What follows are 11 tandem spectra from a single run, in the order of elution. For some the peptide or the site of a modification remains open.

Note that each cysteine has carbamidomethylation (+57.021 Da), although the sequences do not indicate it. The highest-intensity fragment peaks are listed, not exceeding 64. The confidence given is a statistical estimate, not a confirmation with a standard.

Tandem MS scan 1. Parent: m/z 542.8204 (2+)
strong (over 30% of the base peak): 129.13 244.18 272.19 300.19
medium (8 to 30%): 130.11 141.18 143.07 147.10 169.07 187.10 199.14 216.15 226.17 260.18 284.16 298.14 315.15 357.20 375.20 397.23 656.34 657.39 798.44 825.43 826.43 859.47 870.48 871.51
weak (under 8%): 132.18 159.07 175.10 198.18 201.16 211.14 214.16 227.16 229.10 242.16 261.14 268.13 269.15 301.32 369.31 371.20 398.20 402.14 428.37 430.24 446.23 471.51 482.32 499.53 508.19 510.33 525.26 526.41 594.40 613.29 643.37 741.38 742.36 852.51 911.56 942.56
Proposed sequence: AAASKPAVEIK
ID confidence: 90%
Mods: none | Error: -2.4 ppm | Source protein: Cellular retinoic acid-binding protein 2 (CRABP2, P29373) | Organism: Homo sapiens
Assigned peaks: 129.13 y1-H2O+; 656.34 y6+; 147.10 y1+; 260.18 y2+; 143.07 b2+; 657.39 y6+ M+1; 871.51 y8+; 825.43 b9+; 242.16 y2-H2O+; 371.20 y3-H2O+; 214.16 b3+; 942.56 y9+; 508.19 b6-H2O+

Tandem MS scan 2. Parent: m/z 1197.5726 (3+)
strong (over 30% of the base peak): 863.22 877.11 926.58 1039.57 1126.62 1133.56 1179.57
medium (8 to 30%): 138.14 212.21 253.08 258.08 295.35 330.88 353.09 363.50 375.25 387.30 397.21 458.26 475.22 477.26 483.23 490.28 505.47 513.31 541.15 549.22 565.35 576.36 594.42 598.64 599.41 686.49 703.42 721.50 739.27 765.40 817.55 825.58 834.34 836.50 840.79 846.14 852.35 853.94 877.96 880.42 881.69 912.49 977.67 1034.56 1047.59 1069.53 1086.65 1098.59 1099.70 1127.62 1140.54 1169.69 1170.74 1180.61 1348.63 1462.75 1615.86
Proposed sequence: TERPVNSAALSPNYDHVVLGGGQEAM[Oxidation]DVTTTSTR isolated at M+1
ID confidence: 80%
Runners-up: TERPVNSAALSPNYDHVVLGGGQ[Deamidated]EAM[Oxidation]DVTTTSTR, probability 5%; anything else, probability 15%
Source protein: Eukaryotic translation initiation factor 3 subunit I (EIF3I, Q13347) | Organism: Homo sapiens
Assigned peaks, taking the likeliest candidate: 1133.56 b33-H2O+++ or b33-NH3+++; 877.11 b16++; 1126.62 b11+; 1039.57 b10+; 926.58 b17++ or b9+; 880.42 y8+; 765.40 y7+; 1127.62 b11+ M+1; 912.49 y26+++; 1462.75 b28++; 1615.86 b15+; 1098.59 y10+ or a11+; 387.30 b3+; 565.35 y5+

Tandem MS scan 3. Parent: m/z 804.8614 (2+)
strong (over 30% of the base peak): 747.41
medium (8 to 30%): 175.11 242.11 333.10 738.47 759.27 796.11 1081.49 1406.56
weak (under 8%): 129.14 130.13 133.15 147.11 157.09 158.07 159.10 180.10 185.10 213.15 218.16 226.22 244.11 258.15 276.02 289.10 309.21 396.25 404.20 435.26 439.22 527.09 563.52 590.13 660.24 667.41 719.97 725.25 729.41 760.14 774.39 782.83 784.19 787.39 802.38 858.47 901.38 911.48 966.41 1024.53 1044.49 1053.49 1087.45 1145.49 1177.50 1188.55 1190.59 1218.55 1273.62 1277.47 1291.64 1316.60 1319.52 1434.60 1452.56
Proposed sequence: unidentified

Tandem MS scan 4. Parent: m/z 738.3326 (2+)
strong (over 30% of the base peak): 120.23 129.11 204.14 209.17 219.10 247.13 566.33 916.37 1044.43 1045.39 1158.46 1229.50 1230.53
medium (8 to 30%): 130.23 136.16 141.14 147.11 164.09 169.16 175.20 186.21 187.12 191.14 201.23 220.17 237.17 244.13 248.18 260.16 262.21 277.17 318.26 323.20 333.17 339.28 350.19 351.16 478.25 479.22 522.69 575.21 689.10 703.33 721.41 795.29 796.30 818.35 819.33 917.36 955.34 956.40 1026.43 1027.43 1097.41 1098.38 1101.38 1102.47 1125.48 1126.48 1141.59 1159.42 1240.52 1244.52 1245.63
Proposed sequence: VFANPEDCVAFGK + a sodium ion in place of a proton (+21.982 Da) (site open)
ID confidence: 90%
Source protein: Microsomal glutathione S-transferase 1 (MGST1, P10620) | Organism: Homo sapiens
Assigned peaks: 219.10 a2+; 1044.43 y9+; 247.13 b2+; 1045.39 y9+ M+1; 1229.50 y11+; 204.14 y2+; 1230.53 y11+ M+1; 129.11 y1-H2O+; 120.23 Imm-F; 1158.46 y10+; 795.29 b7+; 1097.41 a10+; 1026.43 y9-H2O+ or a9+; 187.12 y2-NH3+; 351.16 y3+; 1244.52 a11+; 147.11 y1+; 1125.48 b10+; 1159.42 y10+ M+1; 955.34 b8+; 318.26 b3+; 522.69 y9++; 1126.48 b10+ M+1; 333.17 y3-H2O+; 956.40 b8+ M+1

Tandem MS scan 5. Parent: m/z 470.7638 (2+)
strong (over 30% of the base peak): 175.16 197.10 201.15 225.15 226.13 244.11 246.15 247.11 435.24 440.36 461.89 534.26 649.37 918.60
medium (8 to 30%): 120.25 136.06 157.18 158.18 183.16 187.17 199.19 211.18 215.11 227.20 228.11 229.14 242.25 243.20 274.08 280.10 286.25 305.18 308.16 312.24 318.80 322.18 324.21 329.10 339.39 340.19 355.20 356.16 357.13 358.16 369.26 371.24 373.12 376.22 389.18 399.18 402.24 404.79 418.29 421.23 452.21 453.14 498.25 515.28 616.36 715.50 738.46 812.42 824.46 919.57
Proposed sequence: no peptide assigned

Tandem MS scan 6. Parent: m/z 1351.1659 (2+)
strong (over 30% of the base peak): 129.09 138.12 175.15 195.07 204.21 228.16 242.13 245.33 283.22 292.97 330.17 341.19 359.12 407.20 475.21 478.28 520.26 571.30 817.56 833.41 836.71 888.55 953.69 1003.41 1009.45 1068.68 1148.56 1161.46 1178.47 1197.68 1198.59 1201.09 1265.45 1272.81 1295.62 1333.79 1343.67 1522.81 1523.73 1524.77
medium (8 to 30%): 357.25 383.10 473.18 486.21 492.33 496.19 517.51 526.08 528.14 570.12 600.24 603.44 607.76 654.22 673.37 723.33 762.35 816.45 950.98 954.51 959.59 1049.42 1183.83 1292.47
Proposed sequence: KYDIQATDNEPVEMLHSGTLVPSR isolated at M+1
ID confidence: 90%
Mods: none | Source protein: 1,25-dihydroxyvitamin D(3) 24-hydroxylase, mitochondrial (CYP24A1, Q07973) | Organism: Homo sapiens
Assigned peaks: 953.69 y9+; 359.12 y3+; 407.20 b3+; 175.15 y1+; 1178.47 b10+; 571.30 y5+; 520.26 b4+; 1197.68 y11+; 1522.81 y14+; 1161.46 b10-NH3+; 762.35 y14++; 1049.42 b9+; 954.51 y9+ M+1; 492.33 a4+; 816.45 y8+

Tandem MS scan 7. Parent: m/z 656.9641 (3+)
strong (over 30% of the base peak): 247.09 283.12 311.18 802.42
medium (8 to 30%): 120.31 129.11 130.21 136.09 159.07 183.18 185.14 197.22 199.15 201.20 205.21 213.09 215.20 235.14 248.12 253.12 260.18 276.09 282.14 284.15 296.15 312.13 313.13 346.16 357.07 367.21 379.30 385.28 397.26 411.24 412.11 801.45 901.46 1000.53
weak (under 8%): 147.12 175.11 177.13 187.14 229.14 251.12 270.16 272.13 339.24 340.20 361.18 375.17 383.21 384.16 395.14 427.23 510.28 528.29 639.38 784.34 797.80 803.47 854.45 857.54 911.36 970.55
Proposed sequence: FGAVWTGDNTAEWDHLK with a sodium ion in place of a proton (+21.982 Da) (unlocalised)
ID confidence: 90%
Source protein: Neutral alpha-glucosidase AB (GANAB, Q14697) | Organism: Homo sapiens
Assigned peaks: 397.26 y3+; 205.21 b2+; 379.30 y3-H2O+; 276.09 b3+; 159.07 Imm-W; 129.11 y1-H2O+; 260.18 y2+; 199.15 y3++; 911.36 y16++; 797.80 y13++; 187.14 b2-H2O+; 147.12 y1+; 970.55 b9+; 177.13 a2+; 375.17 b4+

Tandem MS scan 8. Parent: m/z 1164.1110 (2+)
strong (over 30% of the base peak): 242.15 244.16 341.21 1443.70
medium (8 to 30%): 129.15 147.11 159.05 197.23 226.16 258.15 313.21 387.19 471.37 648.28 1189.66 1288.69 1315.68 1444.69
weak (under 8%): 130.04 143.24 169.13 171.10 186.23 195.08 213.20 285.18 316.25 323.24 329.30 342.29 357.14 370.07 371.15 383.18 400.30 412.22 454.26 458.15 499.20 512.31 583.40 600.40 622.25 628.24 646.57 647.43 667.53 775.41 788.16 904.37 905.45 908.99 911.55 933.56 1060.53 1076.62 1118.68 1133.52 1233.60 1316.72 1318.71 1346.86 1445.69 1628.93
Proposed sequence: AAVAWEAGKPLSIEEIEVAPPK plus a sodium ion in place of a proton (+21.982 Da), site not determined
ID confidence: 90%
Source protein: Alcohol dehydrogenase class-3 (ADH5, P11766) | Organism: Homo sapiens
Assigned peaks: 341.21 y3+; 244.16 y2+; 1443.70 y13+; 242.15 b3+; 313.21 b4+; 1444.69 y13+ M+1; 129.15 y1-H2O+; 226.16 y2-H2O+; 159.05 Imm-W; 648.28 b13++; 471.37 a5+; 147.11 y1+; 904.37 y8+; 412.22 y4+; 628.24 b6+; 775.41 y7+; 499.20 b5+; 908.99 b17++; 285.18 a4+; 323.24 y3-H2O+; 1233.60 y11+; 1346.86 y12+; 905.45 y8+ M+1; 1076.62 b11-H2O+; 600.40 a6+; 1628.93 y15+

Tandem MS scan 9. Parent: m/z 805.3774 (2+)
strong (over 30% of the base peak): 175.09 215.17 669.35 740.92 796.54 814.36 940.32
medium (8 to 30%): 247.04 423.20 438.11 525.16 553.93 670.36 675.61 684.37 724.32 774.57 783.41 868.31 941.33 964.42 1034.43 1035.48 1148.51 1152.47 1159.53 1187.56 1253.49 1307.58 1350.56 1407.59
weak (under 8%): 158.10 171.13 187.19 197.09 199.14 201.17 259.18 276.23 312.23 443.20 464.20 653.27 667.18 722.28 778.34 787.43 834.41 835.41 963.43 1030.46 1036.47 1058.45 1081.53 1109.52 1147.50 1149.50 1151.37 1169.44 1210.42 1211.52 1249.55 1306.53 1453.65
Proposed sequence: ELPTAFDYVEFTR + a sodium ion in place of a proton (+21.982 Da) (site open)
ID confidence: 90%
Source protein: Spectrin alpha chain, non-erythrocytic 1 (SPTAN1, Q13813) | Organism: Homo sapiens
Assigned peaks: 796.54 p-H2O++; 740.92 y12++; 175.09 y1+; 814.36 y6+; 215.17 a2+; 684.37 y11++; 423.20 y3+ or b4-H2O+; 1152.47 y9-NH3+; 1350.56 y11-NH3+; 1187.56 b10+; 1253.49 y10-NH3+; 1407.59 a12+; 1159.53 a10+; 778.34 b7-H2O+; 312.23 a3+; 1081.53 y8-NH3+; 259.18 y2-NH3+; 158.10 y1-NH3+; 1306.53 a11+; 276.23 y2+; 1058.45 b9+; 1030.46 a9+

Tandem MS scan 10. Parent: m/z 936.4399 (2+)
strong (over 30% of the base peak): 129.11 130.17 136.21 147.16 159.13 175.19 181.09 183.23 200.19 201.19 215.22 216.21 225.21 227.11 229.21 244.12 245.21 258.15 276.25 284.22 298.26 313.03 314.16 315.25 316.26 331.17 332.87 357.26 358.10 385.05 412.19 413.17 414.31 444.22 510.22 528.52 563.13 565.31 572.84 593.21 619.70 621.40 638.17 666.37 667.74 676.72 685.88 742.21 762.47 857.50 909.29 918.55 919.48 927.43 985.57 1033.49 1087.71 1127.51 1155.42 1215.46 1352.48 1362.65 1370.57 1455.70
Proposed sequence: EVGSHFDDFVTNLIEK + a sodium ion in place of a proton (+21.982 Da) (site open)
ID confidence: 90%
Source protein: Sterol O-acyltransferase 1 (SOAT1, P35610) | Organism: Homo sapiens
Assigned peaks: 129.11 y1-H2O+; 147.16 y1+; 258.15 a3+; 201.19 a2+; 909.29 b8+; 1362.65 y11+; 1370.57 b12+; 276.25 y2+; 1215.46 y10+; 927.43 p-H2O++; 229.21 b2+; 1155.42 b10+; 510.22 b5+

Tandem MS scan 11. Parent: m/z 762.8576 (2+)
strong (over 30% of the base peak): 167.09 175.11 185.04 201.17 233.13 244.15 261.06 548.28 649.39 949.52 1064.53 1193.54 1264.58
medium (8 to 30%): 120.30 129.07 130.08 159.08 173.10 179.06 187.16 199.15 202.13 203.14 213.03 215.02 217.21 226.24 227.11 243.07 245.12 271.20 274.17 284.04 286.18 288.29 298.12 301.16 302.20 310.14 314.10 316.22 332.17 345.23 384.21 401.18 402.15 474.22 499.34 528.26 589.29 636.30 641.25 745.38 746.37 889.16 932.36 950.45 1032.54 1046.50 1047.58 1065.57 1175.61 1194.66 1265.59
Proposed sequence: EMAEDWNTFLLR
ID confidence: 99%
Mods: none | Error: -4.7 ppm | Source protein: Transmembrane protein 248 (TMEM248, Q9NWD8) | Organism: Homo sapiens
Assigned peaks: 949.52 y7+; 1064.53 y8+; 1264.58 y10+; 233.13 a2+; 1193.54 y9+; 175.11 y1+; 649.39 y5+; 548.28 y4+; 261.06 b2+; 243.07 b2-H2O+; 159.08 Imm-W; 288.29 y2+; 314.10 b3-H2O+; 401.18 y3+; 1265.59 y10+ M+1; 746.37 y6-NH3+; 271.20 y2-NH3+; 1175.61 y9-H2O+; 332.17 b3+; 1194.66 y9+ M+1; 950.45 y7+ M+1; 1065.57 y8+ M+1; 745.38 y6-H2O+; 384.21 y3-NH3+; 1046.50 y8-H2O+

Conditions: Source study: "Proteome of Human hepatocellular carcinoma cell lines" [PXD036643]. The sample material stems from Homo sapiens. Recorded for this sample: run type: fraction series; strain: HCCLM3; material: cultured cells; health: hepatocellular carcinoma; medium: DMEM with 10% fetal bovine serum; extract: whole-cell lysate tryptic peptides, high-pH reversed-phase fractionated; fraction: 4. Proteins were digested with trypsin. The spectra come from Q Exactive HF, and fragmentation was by HCD. MS2 resolution: low (0.5 m/z tolerance).